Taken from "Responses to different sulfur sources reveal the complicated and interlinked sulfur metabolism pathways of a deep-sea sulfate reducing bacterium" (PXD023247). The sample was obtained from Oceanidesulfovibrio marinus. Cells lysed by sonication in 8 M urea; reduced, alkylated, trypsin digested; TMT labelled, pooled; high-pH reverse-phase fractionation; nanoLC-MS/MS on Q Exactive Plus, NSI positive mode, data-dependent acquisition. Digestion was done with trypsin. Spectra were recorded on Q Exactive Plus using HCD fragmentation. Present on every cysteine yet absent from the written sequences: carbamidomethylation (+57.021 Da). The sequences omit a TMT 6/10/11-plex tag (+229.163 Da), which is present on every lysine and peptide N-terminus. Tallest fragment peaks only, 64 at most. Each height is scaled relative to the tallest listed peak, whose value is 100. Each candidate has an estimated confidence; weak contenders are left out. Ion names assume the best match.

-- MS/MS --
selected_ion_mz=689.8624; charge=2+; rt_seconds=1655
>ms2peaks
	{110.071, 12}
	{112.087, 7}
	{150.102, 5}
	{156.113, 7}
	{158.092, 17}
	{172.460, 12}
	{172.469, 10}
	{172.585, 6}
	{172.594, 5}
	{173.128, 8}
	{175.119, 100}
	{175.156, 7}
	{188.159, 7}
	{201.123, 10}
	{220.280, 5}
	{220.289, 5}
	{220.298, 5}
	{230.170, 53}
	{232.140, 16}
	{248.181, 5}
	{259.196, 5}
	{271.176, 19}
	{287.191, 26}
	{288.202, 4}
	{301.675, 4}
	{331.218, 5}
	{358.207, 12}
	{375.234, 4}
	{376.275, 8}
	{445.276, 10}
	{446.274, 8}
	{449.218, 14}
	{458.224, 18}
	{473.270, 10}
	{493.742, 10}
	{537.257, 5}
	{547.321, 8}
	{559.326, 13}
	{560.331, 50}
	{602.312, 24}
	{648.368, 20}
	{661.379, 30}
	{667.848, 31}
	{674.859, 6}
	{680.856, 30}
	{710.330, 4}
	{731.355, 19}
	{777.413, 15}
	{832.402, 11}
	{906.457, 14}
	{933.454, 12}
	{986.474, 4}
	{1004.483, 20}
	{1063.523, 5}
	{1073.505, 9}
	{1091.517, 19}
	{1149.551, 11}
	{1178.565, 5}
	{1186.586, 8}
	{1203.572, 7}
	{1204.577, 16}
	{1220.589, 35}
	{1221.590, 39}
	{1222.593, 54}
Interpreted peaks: [(175.119, "y1"), (288.202, "y2"), (375.234, "y3"), (446.274, "y4"), (547.321, "y5"), (648.368, "y6"), (777.413, "y7"), (906.457, "y8"), (287.191, "b1"), (473.270, "b2"), (602.312, "b3"), (731.355, "b4"), (832.402, "b5"), (933.454, "b6"), (1004.483, "b7"), (1091.517, "b8"), (158.092, "y1-NH3"), (271.176, "y2-NH3"), (358.207, "y3-NH3"), (986.474, "b7-H2O"), (1073.505, "b8-H2O"), (1186.586, "b9-H2O"), (259.196, "a1"), (445.276, "a2"), (1063.523, "a8"), (680.856, "prec-H2O²⁺"), (173.128, "SL-CO internal"), (201.123, "SL internal"), (112.087, "imm. R-NH3"), (230.170, "whole tag")]
Candidate: GWEETTASLR
Reliability: 99%
Formula: C57[13C]4H96N15[15N]O20
Theoretical neutral mass: 1377.7091 Da
Precursor error: +0.8 ppm
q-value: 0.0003
Protein match: 5-methyltetrahydropteroyltriglutamate--homocysteine methyltransferase (metE, A0ABX6NJU3)
Taxon: Oceanidesulfovibrio marinus
Measured neutral mass: 1377.710 Da
Order not fixed by the main ion series: none